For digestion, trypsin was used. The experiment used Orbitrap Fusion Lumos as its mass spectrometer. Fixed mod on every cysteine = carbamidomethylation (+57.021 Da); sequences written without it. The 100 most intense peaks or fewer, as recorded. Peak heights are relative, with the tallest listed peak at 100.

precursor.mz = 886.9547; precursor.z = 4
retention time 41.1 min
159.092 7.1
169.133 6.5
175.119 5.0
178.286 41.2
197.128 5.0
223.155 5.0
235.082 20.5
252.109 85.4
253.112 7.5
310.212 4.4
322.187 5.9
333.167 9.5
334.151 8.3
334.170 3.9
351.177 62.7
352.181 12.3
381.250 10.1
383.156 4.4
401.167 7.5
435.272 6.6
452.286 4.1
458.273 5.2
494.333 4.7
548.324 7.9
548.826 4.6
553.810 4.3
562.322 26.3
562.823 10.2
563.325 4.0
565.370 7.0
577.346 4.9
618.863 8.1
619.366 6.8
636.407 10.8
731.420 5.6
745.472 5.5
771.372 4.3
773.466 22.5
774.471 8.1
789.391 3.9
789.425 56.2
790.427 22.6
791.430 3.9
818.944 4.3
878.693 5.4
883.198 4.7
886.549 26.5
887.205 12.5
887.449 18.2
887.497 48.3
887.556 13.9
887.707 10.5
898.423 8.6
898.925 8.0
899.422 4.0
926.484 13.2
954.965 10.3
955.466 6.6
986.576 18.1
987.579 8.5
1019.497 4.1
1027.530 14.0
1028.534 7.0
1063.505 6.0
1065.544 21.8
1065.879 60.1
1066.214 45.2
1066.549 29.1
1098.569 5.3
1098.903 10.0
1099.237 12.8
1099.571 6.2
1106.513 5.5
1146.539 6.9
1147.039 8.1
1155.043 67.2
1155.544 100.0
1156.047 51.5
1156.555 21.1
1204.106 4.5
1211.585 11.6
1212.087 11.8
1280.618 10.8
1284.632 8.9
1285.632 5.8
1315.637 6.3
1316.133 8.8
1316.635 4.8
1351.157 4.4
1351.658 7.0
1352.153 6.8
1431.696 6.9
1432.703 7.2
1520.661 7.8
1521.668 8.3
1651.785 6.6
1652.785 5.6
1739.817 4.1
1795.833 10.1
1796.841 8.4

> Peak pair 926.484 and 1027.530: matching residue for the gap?
The gap equals 101.046 and corresponds to threonine (T), which has a residue mass of 101.048.

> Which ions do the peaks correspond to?
175.119 (y1) | 322.187 (y2) | 435.272 (y3) | 789.425 (y6) | 926.484 (y7) | 1027.530 (y8) | 1284.632 (y10) | 1431.696 (y11) | 1651.785 (y13) | 1795.833 (y15) | 898.423 (y15^2) | 954.965 (y16^2) | 1106.513 (y19^2) | 1155.043 (y20^2) | 1211.585 (y21^2) | 1315.637 (y23^2) | 1351.157 (y24^2) | 1065.544 (y29^3) | 1098.569 (y30^3) | 252.109 (b2) | 351.177 (b3) | 731.420 (b7) | 458.273 (b9^2) | 986.576 (b10) | 562.322 (b11^2) | 618.863 (b12^2) | 818.944 (b16^2) | 1146.539 (y20-NH3^2) | 235.082 (b2-NH3) | 333.167 (b3-H2O) | 334.151 (b3-NH3) | 553.810 (b11-NH3^2) | 169.133 (VP-CO internal) | 197.128 (VP internal) | 310.212 (PVL internal) | 381.250 (PVLA internal) | 401.167 (PSSE internal) | 494.333 (PVLAI internal) | 565.370 (PVLAIA internal) | 253.112 (b2 13C) | 334.170 (b3-H2O 13C) | 352.181 (b3 13C) | 562.823 (b11^2 13C) | 563.325 (b11^2 13C2) | 619.366 (b12^2 13C) | 790.427 (y6 13C) | 791.430 (y6 13C2) | 898.925 (y15^2 13C) | 899.422 (y15^2 13C2) | 955.466 (y16^2 13C) | 987.579 (b10 13C) | 1028.534 (y8 13C) | 1065.879 (y29^3 13C) | 1066.214 (y29^3 13C2) | 1066.549 (y29^3 13C3) | 1098.903 (y30^3 13C) | 1099.237 (y30^3 13C2) | 1099.571 (y30^3 13C3) | 1147.039 (y20-NH3^2 13C) | 1155.544 (y20^2 13C) | 1156.047 (y20^2 13C2) | 1156.555 (y20^2 13C3) | 1212.087 (y21^2 13C) | 1285.632 (y10 13C) | 1316.133 (y23^2 13C) | 1316.635 (y23^2 13C2) | 1351.658 (y24^2 13C) | 1352.153 (y24^2 13C2) | 1432.703 (y11 13C) | 1652.785 (y13 13C) | 1796.841 (y15 13C)

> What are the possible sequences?
NHVPVLAIAAHIPSSEIGSGYFQETHPQELFR - 0.99